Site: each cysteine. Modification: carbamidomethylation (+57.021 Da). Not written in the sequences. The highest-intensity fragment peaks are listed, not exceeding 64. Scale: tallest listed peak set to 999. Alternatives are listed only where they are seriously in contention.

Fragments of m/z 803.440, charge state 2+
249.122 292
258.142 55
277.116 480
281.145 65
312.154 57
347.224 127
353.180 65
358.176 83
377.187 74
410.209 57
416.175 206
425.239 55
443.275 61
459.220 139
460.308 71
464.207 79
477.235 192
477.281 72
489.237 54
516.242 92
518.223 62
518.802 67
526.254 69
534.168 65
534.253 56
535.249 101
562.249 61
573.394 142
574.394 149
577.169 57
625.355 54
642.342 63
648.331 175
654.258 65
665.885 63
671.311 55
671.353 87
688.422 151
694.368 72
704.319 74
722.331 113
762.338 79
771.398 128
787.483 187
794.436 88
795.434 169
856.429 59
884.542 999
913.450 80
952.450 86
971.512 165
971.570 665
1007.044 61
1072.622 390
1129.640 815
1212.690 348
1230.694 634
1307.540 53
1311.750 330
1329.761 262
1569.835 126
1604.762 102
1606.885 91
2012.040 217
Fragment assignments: 347.224 y3+, 460.308 y4+, 573.394 y5+, 688.422 y6+, 787.483 y7+, 884.542 y8+, 971.570 y9+, 1072.622 y10+, 1129.640 y11+, 1230.694 y12+, 1329.761 y13+, 277.116 b2+, 477.235 b4+, 534.253 b5+, 722.331 b7+, 477.281 y9-H2O++, 1212.690 y12-H2O+, 1311.750 y13-H2O+, 358.176 b3-H2O+, 459.220 b4-H2O+, 516.242 b5-H2O+, 704.319 b7-H2O+, 249.122 a2+, 794.436 p-H2O++, 258.142 internal VTG, 312.154 internal PVD, 425.239 internal PVDL, 625.355 internal PVDLLS
Peptide matches:
* FEVTGTSPVDLLSIK (50%)
* FEVTGTSPVDLLSLK (50%)
The I/L forms fit the peaks equally well.

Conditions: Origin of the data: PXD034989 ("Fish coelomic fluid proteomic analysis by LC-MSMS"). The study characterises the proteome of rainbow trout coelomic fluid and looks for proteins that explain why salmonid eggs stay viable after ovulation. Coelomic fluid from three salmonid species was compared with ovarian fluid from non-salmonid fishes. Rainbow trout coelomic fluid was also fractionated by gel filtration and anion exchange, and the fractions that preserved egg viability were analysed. Peptides were generated by digestion with trypsin. MS used: timsTOF Pro.